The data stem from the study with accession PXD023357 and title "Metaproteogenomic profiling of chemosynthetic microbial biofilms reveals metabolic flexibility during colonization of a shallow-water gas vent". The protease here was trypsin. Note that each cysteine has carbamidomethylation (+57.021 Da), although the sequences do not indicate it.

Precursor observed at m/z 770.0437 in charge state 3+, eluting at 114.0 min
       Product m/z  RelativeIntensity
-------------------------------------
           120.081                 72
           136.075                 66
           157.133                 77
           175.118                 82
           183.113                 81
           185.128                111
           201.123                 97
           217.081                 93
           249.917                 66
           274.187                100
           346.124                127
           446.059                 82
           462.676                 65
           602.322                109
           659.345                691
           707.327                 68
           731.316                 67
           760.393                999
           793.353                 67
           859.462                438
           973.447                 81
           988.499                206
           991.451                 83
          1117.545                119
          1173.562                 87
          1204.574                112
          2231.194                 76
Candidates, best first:
#1 ALLGGM[Oxidation]M[Oxidation]SPTISEEVTGQAEVR - 99%
Modified residues: oxidation on M6 and oxidation on M7
Formula: C95H162N26O36S2
Calculated mass: 2307.1086 Da
Mass error: +0.3 ppm
Backbone bonds with an ion: 12 of 21
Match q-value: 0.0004
Ion assignments: 157.133 [a2]; 175.118 [y1]; 183.113 [IS-18 internal]; 185.128 [b2]; 201.123 [IS internal]; 217.081 [SE internal]; 274.187 [y2]; 346.124 [SEE internal]; 602.322 [y5]; 659.345 [y6]; 760.393 [y7]; 793.353 [b8]; 859.462 [y8]; 973.447 [b10-18]; 988.499 [y9]; 991.451 [b10]; 1117.545 [y10]; 1173.562 [b12-18]; 1204.574 [y11]